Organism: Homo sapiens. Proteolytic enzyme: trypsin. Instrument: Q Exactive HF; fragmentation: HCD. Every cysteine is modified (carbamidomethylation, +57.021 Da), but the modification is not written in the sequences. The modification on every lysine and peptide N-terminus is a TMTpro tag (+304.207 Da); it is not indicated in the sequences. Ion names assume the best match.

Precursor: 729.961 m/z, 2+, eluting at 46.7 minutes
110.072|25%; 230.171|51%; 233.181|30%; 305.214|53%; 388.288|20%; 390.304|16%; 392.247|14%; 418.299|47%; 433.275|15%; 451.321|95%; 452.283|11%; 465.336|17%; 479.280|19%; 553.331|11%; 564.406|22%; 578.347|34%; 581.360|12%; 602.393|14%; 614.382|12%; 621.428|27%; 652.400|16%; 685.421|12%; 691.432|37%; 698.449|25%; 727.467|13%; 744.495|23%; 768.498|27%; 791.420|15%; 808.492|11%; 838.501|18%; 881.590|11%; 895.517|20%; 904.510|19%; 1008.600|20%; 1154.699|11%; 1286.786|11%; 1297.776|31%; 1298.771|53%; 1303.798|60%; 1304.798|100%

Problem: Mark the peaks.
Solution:
451.321  y1
564.406  y2
621.428  y3
768.498  y4
392.247  b1
479.280  b2
578.347  b3
691.432  b4
838.501  b5
895.517  b6
1008.600  b7
305.214  tag ion

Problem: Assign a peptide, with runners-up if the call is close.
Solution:
* SSVIFGLK [very high]

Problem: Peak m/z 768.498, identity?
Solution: m/z 768.498 corresponds to y4, i.e. the last 4 residues (FGLK), charge 1+.

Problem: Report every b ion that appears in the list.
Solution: b1, b2, b3, b4, b5, b6 and b7.

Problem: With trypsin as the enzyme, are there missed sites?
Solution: It has none.

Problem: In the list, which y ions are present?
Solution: y1, y2, y3 and y4.